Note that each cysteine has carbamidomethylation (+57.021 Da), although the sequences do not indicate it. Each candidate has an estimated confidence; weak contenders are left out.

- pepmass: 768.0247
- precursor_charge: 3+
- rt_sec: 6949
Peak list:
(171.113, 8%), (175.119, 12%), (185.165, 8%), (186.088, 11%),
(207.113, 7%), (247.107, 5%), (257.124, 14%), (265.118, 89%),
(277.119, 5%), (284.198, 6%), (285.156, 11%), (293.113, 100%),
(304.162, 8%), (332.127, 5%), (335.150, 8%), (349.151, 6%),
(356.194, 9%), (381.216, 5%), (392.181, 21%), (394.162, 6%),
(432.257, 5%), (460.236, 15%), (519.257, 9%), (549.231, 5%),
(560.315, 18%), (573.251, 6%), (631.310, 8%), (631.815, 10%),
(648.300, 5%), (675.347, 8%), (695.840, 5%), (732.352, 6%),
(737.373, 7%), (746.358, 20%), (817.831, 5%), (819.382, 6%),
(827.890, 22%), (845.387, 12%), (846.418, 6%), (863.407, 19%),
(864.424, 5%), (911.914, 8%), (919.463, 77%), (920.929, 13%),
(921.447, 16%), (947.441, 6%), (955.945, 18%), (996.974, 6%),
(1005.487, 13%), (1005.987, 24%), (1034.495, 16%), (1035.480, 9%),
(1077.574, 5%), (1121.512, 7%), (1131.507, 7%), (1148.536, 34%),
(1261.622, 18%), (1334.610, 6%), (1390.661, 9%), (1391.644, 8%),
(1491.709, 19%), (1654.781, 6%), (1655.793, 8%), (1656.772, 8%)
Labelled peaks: int VA = 171.113, y1 = 175.119, int AN = 186.088, int ANA = 257.124, a2 = 265.118, int VAN = 285.156, b2 = 293.113, y2 = 304.162, int NAY = 349.151, int VANA = 356.194, b3 = 392.181, int YTE = 394.162, y3 = 432.257, y7 2+ = 460.236, int FDQK = 519.257, y4 = 560.315, y10 2+ = 631.310, y10 2+ M+1 = 631.815, b6 = 648.300, y5 = 675.347, y11 2+ = 695.840, y12 2+ = 746.358, y13-NH3 2+ = 819.382, y13 2+ = 827.890, y14 2+ = 863.407, y15-NH3 2+ = 911.914, y7 = 919.463, y16-NH3 2+ = 947.441, y16 2+ = 955.945, y17-NH3 2+ = 996.974, y17 2+ = 1005.487, y17 2+ M+1 = 1005.987, y8 = 1034.495, y9-NH3 = 1131.507, y9 = 1148.536, y10 = 1261.622, y11 = 1390.661, y12 = 1491.709, y13 = 1654.781, y13 M+1 = 1655.793
Interpretation: YEVANAYTELNDPFDQKER
Est. probability: 99%
Molecular formula: C101H148N26O36; Theoretical neutral mass: 2301.0550 Da; Cleavages seen: 15 of 18; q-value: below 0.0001; Protein: Lysine--tRNA ligase (lysS, O67258); Position in protein: 507-525; Protein's organism: Aquifex aeolicus; Stretches of unproven order: Y1-E2, A4-N5, P13-F14

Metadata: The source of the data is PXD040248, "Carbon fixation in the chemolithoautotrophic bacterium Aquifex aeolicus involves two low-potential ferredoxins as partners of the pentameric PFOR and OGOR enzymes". Species: Aquifex aeolicus. Recorded for this sample: strain: VF5; material: cells; medium: SME mineral medium with H2/CO2 and thiosulfate; time: late exponential phase; extract: soluble fraction. The proteins were cleaved with trypsin. The instrument in this experiment was Q Exactive; ions were fragmented by HCD.